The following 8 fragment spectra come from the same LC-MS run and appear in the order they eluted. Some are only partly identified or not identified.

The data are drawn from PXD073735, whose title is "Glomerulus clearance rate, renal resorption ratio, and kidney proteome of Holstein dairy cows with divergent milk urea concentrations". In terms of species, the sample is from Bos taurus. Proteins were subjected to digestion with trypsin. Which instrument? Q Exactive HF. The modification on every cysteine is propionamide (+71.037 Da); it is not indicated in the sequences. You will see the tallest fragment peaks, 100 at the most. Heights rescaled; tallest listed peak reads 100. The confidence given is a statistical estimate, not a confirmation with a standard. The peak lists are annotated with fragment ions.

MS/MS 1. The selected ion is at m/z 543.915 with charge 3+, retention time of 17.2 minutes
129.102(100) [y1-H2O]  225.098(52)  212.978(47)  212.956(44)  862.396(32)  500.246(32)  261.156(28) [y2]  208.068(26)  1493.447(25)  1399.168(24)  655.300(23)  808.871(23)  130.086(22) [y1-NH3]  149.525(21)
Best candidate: KRDEEHSCSHSNK at M+2, probability 60%; else none of these, probability 40%
Precursor neutral mass: 1628.723 Da (M+2 peak)

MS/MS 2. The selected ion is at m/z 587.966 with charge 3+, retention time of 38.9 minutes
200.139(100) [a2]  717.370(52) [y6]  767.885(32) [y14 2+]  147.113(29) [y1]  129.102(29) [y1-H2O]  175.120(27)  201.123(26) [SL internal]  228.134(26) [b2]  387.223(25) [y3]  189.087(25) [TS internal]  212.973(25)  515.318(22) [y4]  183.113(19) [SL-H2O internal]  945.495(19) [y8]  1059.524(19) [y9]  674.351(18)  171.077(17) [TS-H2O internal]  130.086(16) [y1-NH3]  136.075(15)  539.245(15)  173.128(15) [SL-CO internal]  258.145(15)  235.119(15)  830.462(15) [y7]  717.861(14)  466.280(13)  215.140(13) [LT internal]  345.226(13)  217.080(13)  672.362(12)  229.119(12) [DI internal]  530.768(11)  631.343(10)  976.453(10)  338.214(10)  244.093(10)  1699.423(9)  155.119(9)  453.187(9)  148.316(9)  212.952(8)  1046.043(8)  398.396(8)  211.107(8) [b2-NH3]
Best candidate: NLTSSSLNDISDKPE(+14.02)K, probability 85%; else none of these, probability 15%
Molecular formula: C73H124N20O30
Matched intensity: 63%
Protein match: Electrogenic sodium bicarbonate cotransporter 1 (SLC4A4, Q9GL77)
Precursor neutral mass: 1760.876 Da

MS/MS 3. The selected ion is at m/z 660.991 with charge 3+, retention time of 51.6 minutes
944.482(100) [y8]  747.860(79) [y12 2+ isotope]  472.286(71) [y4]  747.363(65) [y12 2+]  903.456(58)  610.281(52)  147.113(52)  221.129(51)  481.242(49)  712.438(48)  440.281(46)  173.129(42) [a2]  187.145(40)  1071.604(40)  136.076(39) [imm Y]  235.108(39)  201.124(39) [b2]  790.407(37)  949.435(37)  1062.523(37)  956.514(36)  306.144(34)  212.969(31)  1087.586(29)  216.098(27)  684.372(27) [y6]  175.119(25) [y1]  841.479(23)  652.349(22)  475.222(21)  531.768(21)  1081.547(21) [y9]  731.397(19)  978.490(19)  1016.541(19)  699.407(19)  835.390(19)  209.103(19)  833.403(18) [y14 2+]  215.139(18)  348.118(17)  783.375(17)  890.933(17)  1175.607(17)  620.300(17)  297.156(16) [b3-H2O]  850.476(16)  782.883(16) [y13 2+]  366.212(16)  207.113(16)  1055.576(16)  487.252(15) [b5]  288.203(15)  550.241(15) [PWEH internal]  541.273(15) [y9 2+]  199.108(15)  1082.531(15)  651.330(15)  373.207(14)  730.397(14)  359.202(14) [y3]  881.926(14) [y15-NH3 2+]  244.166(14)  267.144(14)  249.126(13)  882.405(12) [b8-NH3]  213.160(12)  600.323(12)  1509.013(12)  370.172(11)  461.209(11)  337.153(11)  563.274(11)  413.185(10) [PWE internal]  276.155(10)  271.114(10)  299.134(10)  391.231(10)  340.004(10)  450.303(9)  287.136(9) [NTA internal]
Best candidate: VTNTAPWEHPYPDLPSR at M+1, probability 99%
Molecular formula: C90H130N24O27
Matched intensity: 33%
Protein match: Tripartite motif containing 16 (TRIM16, A0AAA9SRA4)
Precursor neutral mass: 1979.951 Da (M+1 peak)

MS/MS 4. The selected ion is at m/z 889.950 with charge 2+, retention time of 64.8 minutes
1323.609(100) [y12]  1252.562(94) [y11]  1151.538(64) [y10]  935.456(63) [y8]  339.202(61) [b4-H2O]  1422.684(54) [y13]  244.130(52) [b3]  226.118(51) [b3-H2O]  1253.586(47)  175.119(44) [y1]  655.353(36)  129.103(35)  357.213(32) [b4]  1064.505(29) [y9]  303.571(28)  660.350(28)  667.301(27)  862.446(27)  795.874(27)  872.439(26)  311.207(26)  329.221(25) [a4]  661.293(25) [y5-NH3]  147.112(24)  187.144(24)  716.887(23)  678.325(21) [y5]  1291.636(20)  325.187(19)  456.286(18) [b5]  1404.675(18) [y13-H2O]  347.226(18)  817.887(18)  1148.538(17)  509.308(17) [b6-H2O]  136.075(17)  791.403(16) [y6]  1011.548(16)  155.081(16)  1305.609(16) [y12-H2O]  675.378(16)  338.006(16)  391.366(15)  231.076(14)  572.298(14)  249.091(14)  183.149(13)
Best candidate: AATIVATSEGSLW(+31.99)GLDR, probability 85%; else none of these, probability 15%
Molecular formula: C76H123N21O28
Matched intensity: 56%
Protein match: cAMP-dependent protein kinase type II-alpha regulatory subunit (PRKAR2A, P00515)
Precursor neutral mass: 1777.885 Da

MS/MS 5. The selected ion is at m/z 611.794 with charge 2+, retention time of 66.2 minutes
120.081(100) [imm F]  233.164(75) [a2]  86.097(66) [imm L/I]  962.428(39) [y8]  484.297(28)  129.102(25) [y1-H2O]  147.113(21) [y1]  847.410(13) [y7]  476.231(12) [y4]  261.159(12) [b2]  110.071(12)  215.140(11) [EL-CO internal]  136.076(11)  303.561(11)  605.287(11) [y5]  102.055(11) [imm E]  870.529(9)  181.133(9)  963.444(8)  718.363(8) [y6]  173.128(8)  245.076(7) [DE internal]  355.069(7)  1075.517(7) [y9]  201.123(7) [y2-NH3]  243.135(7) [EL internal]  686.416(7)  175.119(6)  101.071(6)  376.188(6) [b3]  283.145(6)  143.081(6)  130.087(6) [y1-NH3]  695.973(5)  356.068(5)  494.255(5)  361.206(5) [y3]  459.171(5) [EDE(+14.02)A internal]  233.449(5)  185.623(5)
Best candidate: FLDELEDE(+14.02)AK, probability 85%; else none of these, probability 15%
Molecular formula: C54H83N11O21
Matched intensity: 74%
Protein match: Cytochrome c oxidase assembly factor 3 homolog, mitochondrial (COA3, Q3T0E3)
Precursor neutral mass: 1221.573 Da

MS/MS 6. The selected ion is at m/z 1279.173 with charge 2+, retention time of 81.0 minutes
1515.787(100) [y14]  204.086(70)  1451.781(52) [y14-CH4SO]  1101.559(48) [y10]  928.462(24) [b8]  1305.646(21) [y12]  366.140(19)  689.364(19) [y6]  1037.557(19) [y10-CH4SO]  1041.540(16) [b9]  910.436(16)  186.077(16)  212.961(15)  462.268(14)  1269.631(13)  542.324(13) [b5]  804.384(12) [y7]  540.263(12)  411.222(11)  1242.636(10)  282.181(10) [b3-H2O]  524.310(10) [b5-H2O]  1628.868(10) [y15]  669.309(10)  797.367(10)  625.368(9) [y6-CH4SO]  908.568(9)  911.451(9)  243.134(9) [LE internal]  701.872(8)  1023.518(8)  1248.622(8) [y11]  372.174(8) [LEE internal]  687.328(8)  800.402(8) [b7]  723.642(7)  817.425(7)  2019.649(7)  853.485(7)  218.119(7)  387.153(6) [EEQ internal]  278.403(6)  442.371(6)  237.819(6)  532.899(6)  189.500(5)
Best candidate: LSVLEEEQLPLGFPSIDM(+15.99)GPQLK at M+1, probability 90%
Molecular formula: C115H186N26O37S
Matched intensity: 56%
Protein match: Receptor-type tyrosine-protein phosphatase F (PTPRF, A7MBJ4)
Precursor neutral mass: 2556.331 Da (M+1 peak)

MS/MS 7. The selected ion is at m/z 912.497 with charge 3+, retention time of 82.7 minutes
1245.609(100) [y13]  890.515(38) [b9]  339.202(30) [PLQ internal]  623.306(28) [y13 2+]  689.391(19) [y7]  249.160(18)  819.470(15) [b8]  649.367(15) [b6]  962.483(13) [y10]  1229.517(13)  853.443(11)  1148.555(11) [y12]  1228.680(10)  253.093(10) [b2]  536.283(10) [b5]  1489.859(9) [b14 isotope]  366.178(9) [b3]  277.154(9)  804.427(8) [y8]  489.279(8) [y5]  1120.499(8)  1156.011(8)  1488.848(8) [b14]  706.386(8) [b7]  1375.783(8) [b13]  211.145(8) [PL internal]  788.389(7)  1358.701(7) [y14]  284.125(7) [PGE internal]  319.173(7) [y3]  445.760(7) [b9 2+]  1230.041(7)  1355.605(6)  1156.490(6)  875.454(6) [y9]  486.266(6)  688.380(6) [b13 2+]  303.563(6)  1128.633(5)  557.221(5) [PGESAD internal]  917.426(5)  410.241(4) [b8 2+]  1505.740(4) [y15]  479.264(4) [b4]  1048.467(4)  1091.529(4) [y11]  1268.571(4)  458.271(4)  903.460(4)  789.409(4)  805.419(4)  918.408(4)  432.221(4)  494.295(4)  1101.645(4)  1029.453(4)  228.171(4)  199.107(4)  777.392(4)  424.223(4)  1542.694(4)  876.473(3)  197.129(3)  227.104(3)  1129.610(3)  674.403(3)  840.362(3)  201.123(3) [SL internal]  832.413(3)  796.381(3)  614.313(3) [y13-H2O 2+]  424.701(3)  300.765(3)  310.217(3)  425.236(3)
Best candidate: DHLIGIGIAPLQFLPGESADSLGLSGR at M+2, probability 99%
Molecular formula: C122H197N33O38
Matched intensity: 65%
Protein match: Iron-responsive element-binding protein 2 (IREB2, A0A3Q1MUL6)
Precursor neutral mass: 2734.469 Da (M+2 peak)

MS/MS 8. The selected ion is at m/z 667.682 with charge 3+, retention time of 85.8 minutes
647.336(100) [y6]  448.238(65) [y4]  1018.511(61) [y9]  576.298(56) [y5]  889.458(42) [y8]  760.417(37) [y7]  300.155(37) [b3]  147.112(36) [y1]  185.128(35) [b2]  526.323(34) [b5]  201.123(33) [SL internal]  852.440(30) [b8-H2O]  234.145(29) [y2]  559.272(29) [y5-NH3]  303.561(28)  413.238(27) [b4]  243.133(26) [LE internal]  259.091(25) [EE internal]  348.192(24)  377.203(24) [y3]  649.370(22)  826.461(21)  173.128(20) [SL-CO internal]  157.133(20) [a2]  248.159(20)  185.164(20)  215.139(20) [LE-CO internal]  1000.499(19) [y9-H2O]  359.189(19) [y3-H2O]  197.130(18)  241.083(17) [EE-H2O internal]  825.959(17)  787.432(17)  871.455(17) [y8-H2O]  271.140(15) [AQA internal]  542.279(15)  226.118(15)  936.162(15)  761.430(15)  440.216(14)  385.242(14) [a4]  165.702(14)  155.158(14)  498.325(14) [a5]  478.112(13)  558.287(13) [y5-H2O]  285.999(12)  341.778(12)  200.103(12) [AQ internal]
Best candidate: LADLLEQSLEELAQAE(+14.02)SK, probability 90%
Molecular formula: C86H145N21O33
Matched intensity: 74%
Protein match: 2-aminomuconic semialdehyde dehydrogenase (ALDH8A1, Q0P5F9)
Precursor neutral mass: 2000.024 Da